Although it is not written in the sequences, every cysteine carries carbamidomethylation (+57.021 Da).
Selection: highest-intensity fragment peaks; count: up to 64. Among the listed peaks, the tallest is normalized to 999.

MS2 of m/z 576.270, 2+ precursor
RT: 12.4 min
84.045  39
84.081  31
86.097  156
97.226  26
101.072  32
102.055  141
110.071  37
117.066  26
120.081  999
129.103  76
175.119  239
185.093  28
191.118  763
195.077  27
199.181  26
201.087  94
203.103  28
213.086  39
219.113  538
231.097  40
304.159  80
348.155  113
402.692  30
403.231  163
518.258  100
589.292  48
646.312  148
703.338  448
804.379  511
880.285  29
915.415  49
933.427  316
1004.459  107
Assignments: 175.119 y1 | 304.159 y2 | 403.231 y3 | 518.258 y4 | 589.292 y5 | 646.312 y6 | 703.338 y7 | 804.379 y8 | 402.692 y8(2+) | 933.427 y9 | 1004.459 y10 | 219.113 b2 | 348.155 b3 | 915.415 y9-H2O | 191.118 a2 | 201.087 internal AE | 203.103 internal ET-CO | 213.086 internal ET-H2O | 231.097 internal ET | 84.045 imm. E-H2O | 102.055 imm. E | 120.081 imm. F
Best match: FAETGGADVER (prob. 0.99)
Mods: none
Chemical formula: C48H74N14O19
Calculated monoisotopic mass: 1150.5255 Da
Bond coverage: 10 of 10
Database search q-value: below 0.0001
Source protein: Lipoprotein (MXAN_3896, Q1D5J7)
Position in protein: 298-308
Observed mass: 1150.525 Da
Order not fixed by the main ion series: none

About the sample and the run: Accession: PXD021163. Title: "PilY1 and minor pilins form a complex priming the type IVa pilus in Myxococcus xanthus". The analysed material came from Myxococcus xanthus DK 1622. The sample: strain: DK1622 derivative. The digestion used trypsin. These spectra were measured on Q Exactive.